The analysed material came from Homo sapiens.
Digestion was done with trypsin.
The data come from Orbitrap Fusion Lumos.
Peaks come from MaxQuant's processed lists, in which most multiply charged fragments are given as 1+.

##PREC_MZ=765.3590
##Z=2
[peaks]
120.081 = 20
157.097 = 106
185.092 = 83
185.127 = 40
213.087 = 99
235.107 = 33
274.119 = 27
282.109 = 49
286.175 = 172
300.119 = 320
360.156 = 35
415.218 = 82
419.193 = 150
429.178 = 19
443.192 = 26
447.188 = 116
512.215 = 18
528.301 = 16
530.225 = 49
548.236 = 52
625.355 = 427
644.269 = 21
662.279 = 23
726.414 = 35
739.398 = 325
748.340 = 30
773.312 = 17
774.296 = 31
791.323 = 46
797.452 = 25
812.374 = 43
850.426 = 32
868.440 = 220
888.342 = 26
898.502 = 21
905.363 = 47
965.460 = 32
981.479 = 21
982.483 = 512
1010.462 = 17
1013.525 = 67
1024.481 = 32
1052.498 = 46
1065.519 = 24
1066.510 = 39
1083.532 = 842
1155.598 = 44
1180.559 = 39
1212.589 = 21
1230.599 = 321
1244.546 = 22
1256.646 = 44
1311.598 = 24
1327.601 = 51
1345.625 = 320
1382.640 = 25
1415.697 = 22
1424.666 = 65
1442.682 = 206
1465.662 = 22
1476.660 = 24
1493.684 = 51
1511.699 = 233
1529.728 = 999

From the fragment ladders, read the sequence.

At charge 2+, a precursor m/z of 765.3590 gives a neutral mass of 1528.703 Da.

For the y series, read from the C-terminus and start from water plus a proton (19.018):
y1 185.127: +166.109 = R(+10.01)
y2 286.175: +101.048 = T
y3 415.218: +129.043 = E
y4 528.301: +113.083 = L/I
y5 625.355: +97.054 = P
y6 739.398: +114.043 = N
y7 868.440: +129.042 = E
y8 982.483: +114.043 = N
y9 1083.532: +101.049 = T
y10 1230.599: +147.067 = F
y12 1442.682: +212.083 = possibly D + P
Intact peptide (MH+) less the final y ion: 87.03 = S

b ions in order from the N-terminus, measured from a proton (1.007):
b2 185.092: +184.085 = possibly P + S
b3 300.119: +115.027 = D
b4 447.188: +147.069 = F
b5 548.236: +101.048 = T
b6 662.279: +114.043 = N
b7 791.323: +129.044 = E
b8 905.363: +114.040 = N
b? 1244.546: +339.183 = an unread stretch
Taking water and the last b ion from MH+ leaves 267.15 = an unread stretch

b 185.092 plus y 1442.682 differs from the neutral mass plus two protons by 97.06 = P

Assigned peptide SPDFTNENPLETR[+10.0083], theoretical mass 1528.703 Da. The ladders do not distinguish L from I.

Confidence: secure
Marked peaks:
1529.728,parent
1083.532,y9
982.483,y8
625.355,y5
739.398,y6
1230.599,y10
300.119,b3
868.440,y7
1442.682,y12
286.175,y2
419.193,a4
447.188,b4
157.097,a2
213.087,internal-PD
185.092,b2
415.218,y3
1424.666,y12-H2O
548.236,b5
282.109,b3-H2O
530.225,b5-H2O
905.363,b8
791.323,b7
185.127,y1
1066.510,y9-NH3
360.156,internal-PDF
965.460,y8-NH3
850.426,y7-H2O
774.296,b7-NH3
888.342,b8-NH3
1065.519,y9-H2O
662.279,b6
1244.546,b11
644.269,b6-H2O
1212.589,y10-H2O
120.081,immonium F
429.178,b4-H2O
773.312,b7-H2O
528.301,y4